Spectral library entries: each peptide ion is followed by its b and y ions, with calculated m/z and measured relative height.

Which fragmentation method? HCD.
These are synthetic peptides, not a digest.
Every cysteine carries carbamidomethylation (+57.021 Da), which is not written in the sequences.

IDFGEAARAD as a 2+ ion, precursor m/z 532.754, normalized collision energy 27
134.045 8 y1
205.082 5 y2
229.118 28 b2
361.183 5 y3
376.187 17 b3
418.698 7 y8++
430.717 5 b8++
432.220 15 y4
433.208 3 b4
466.235 7 b9++
476.212 18 y9++
503.257 39 y5
562.251 4 b5
632.300 19 y6
633.288 6 b6
689.321 100 y7
704.325 2 b7
836.390 29 y8
931.463 3 b9
951.417 91 y9

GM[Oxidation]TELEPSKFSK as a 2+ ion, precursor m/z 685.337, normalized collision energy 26
147.113 9 y1
205.064 28 b2
234.145 14 y2
306.112 16 b3
381.213 15 y3
435.154 13 b4
468.263 2 y8++
509.308 5 y4
532.785 2 y9++
548.238 8 b5
583.309 36 y10++
596.340 2 y5
656.826 4 y11++
693.393 100 y6
822.436 38 y7
935.520 45 y8
1064.562 18 y9
1136.529 4 b10
1165.610 33 y10
1223.561 4 b11

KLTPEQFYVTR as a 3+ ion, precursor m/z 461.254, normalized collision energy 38
175.119 48 y1
242.186 13 b2
269.653 1 y4++
276.167 40 y2
285.168 3 b5++
343.234 37 b3
375.235 86 y3
440.287 10 b4
538.298 100 y4
569.329 20 b5
685.367 49 y5
697.388 11 b6
813.425 7 y6
844.456 3 b7
942.468 2 y7

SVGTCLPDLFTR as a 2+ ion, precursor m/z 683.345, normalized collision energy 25
175.119 3 y1
187.108 16 b2
244.129 5 b3
276.167 3 y2
345.177 8 b4
423.235 4 y3
505.208 3 b5
511.260 8 y8++
536.319 7 y4
561.784 6 y9++
590.295 8 y10++
618.292 5 b6
639.829 2 y11++
651.346 3 y5
748.399 100 y6
861.483 27 y7
1021.514 25 y8
1122.561 9 y9
1179.583 29 y10

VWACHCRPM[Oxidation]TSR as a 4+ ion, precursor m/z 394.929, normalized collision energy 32
175.119 51 y1
262.151 27 y2
286.155 8 b2
304.147 10 y5++
354.164 49 y8+++
363.199 14 y3
382.198 12 y6++
407.508 37 y9+++
431.187 41 y10+++
462.213 75 y7++
493.213 22 y11+++
530.742 100 y8++
607.287 16 y5
610.758 67 y9++
646.276 71 y10++

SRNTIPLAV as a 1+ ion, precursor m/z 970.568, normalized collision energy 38
189.123 12 y2
244.140 67 b2
302.207 15 y3
358.183 40 b3
399.260 100 y4
459.231 98 b4
572.315 48 b5
782.452 17 b7
853.489 27 b8

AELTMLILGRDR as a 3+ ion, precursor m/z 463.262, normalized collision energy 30
175.119 20 y1
201.087 30 b2
252.138 1 y4++
290.146 1 y2
308.680 2 y5++
314.171 6 b3
365.222 6 y6++
415.219 3 b4
421.764 9 y7++
487.284 22 y8++
503.268 3 y4
537.808 81 y9++
594.350 100 y10++
616.353 3 y5
658.871 14 y11++
729.437 2 y6

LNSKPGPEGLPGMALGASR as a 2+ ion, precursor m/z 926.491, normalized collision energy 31
175.119 3 y1
228.134 19 b2
262.151 2 y2
315.166 17 b3
390.210 5 y4
443.261 4 b4
503.294 3 y5
540.314 3 b5
574.331 3 y6
597.336 2 b6
628.327 4 y13++
656.838 1 y14++
675.348 2 b14++
705.371 30 y7
760.401 1 b16++
762.393 3 y8
769.411 11 y16++
812.927 5 y17++
823.431 1 b8
859.445 43 y9
869.949 2 y18++
972.530 3 y10
993.536 4 b10
1029.551 13 y11
1255.646 9 y13
1312.668 11 y14
1409.721 100 y15

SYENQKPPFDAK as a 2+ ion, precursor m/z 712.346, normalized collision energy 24
147.113 8 y1
218.150 36 y2
251.103 15 b2
333.177 7 y3
380.145 7 b3
480.245 1 y4
494.188 7 b4
522.777 16 y9++
546.261 3 b9++
577.298 8 y5
587.299 23 y10++
603.775 1 b10++
622.247 19 b5
639.293 1 b11++
668.830 7 y11++
674.351 100 y6
750.342 11 b6
802.446 18 y7
847.394 4 b7
930.504 5 y8
1044.547 10 y9
1091.516 4 b9
1173.590 7 y10
1206.543 28 b10
1277.580 8 b11

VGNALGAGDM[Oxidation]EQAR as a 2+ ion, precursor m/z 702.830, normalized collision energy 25
157.097 2 b2
175.119 5 y1
246.156 5 y2
271.140 19 b3
342.177 36 b4
374.215 3 y3
455.261 31 b5
475.703 2 y9++
503.257 3 y4
512.283 4 b6
532.245 7 y10++
567.764 4 y11++
583.320 4 b7
624.786 5 y12++
640.341 2 b8
650.293 6 y5
653.296 5 y13++
755.368 1 b9
765.320 6 y6
822.341 40 y7
893.378 20 y8
950.400 100 y9
1063.484 27 y10
1134.521 5 y11

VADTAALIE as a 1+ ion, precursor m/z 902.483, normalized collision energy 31
148.060 8 y1
171.113 13 b2
261.145 19 y2
286.140 24 b3
387.187 22 b4
458.225 42 b5
529.262 100 b6
642.346 60 b7
755.430 6 b8

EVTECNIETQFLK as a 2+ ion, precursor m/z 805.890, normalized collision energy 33
147.113 38 y1
229.118 52 b2
260.197 33 y2
330.166 17 b3
407.265 50 y3
459.209 7 b4
535.324 25 y4
576.790 12 y9++
619.239 3 b5
636.372 70 y5
765.414 100 y6
846.366 3 b7
878.498 43 y7
992.541 52 y8
1152.572 67 y9
1281.614 23 y10
1382.662 32 y11

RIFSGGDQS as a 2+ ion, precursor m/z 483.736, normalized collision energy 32
106.050 22 y1
234.108 5 y2
270.192 14 b2
417.261 29 b3
504.293 18 b4
561.314 28 b5
618.336 59 b6
733.363 100 b7
861.421 11 b8

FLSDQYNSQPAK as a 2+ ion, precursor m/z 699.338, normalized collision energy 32
147.113 16 y1
218.150 9 y2
261.160 48 b2
315.203 100 y3
348.192 8 b3
443.261 6 y4
463.219 5 b4
468.233 1 y8++
530.293 20 y5
625.804 1 y11++
644.336 31 y6
754.341 2 b6
807.400 40 y7
935.458 17 y8
1050.485 21 y9
1137.517 99 y10
1250.601 6 y11